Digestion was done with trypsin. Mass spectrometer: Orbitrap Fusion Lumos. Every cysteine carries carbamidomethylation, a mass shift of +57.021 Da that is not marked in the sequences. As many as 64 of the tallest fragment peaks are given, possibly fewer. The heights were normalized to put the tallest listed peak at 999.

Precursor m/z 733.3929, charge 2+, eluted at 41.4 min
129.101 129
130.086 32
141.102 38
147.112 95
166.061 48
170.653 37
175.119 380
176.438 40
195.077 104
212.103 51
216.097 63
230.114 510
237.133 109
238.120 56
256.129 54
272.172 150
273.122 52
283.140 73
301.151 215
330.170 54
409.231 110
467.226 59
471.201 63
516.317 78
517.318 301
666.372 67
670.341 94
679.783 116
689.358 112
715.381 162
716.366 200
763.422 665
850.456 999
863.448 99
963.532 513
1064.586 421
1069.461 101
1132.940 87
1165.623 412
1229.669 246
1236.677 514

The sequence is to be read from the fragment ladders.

The 2+ precursor ion, m/z 733.3929, has neutral mass 1464.771 Da.

y ions: C-terminus first, starting mass water plus a proton (19.018):
y1 175.119: +156.101 = R
y2 272.172: +97.053 = P
y3 409.231: +137.059 = H
y(n) 666.372: +257.141 = a gap, perhaps E + K, or R + T
y(n) 763.422: +97.050 = P
y(n) 850.456: +87.034 = S
y(n) 963.532: +113.076 = L/I
y(n) 1064.586: +101.054 = T
y(n) 1165.623: +101.037 = T
y(n) 1236.677: +71.054 = A
From the end of the y ladder to the whole peptide (MH+): 229.10 = a gap, perhaps Q + T

b series | from N-terminus | start H+ (1.007):
b2 230.114: +229.107 = a gap, perhaps Q + T
b3 301.151: +71.037 = A

The steps fix {229.107}ATTLSP{257.141}HPR, where a mass stands for residues that they leave open. Any L could be I.

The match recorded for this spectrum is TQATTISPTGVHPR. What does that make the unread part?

229.107: TQ, 229.106 by calculation
257.141: TGV, 257.138 by calculation
The whole peptide comes to 1464.768 Da, against 1464.771 measured.

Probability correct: 99%
Peaks accounted for:
- y1, 175.119
- b2-H2O, 212.103
- b2, 230.114
- int. VH, 237.133
- int. PTG-H2O, 238.120
- int. PTG, 256.129
- y2, 272.172
- b3-H2O, 283.140
- b3, 301.151
- y3, 409.231
- y6, 666.372
- y7, 763.422
- y8, 850.456
- y9, 963.532
- y10, 1064.586
- y11, 1165.623
- y12, 1236.677